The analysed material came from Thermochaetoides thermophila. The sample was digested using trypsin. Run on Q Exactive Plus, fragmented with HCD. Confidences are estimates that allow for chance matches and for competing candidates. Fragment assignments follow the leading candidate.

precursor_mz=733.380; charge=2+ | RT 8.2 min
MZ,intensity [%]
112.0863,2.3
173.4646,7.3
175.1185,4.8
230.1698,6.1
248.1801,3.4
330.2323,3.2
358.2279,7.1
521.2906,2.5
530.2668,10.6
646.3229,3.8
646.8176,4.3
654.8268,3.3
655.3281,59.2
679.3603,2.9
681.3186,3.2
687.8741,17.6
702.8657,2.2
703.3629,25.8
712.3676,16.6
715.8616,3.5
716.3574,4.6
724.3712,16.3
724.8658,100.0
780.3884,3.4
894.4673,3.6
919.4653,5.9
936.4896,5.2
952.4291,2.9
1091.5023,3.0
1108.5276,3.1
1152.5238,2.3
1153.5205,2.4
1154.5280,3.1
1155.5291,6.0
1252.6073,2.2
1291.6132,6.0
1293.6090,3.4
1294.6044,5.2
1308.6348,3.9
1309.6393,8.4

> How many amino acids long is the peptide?
Residues: 10.

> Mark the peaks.
imm R-NH3 112.09
y1 175.12
tag ion 230.17
a1 330.23
b1 358.23
b2 521.29
y5 530.27
b9^2 646.32
b3 681.32
prec-H2O^2 724.37
prec-NH3^2 724.87
b4 780.39
b5-NH3 919.47
b5 936.49
y9-NH3 1091.50
y9 1108.53

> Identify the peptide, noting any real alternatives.
(tmt)-QYC(cam)VRPNSGR
Confidence in the match: 0.99
Could also be: n/a